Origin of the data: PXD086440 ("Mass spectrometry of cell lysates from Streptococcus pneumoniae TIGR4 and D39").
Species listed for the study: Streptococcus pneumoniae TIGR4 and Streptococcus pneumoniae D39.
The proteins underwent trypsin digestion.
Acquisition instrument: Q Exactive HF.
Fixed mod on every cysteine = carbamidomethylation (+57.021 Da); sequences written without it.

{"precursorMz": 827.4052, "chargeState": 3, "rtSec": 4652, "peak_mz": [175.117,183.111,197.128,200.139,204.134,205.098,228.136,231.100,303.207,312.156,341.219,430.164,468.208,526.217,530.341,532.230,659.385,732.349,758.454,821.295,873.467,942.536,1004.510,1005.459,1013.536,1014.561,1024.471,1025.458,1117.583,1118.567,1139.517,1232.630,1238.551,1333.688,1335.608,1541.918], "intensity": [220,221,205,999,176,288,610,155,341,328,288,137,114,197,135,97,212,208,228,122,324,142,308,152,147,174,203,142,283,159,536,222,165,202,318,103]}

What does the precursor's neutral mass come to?
2479.194 Da, calculated as (m/z − 1.00728) × 3.

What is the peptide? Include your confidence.
NLLTEFNSNNTDLMDVEQVKR (99%)

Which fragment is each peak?
175.117: y1
200.139: a2
228.136: b2
231.100: internal TE
341.219: b3
530.341: y4
659.385: y5
758.454: y6
873.467: y7
1004.510: y8
1117.583: y9
1232.630: y10
1333.688: y11

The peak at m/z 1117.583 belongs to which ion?
m/z 1117.583 is assigned as y9, that is, the last 9 residues (LMDVEQVKR), charge 1+.

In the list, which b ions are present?
b2 and b3.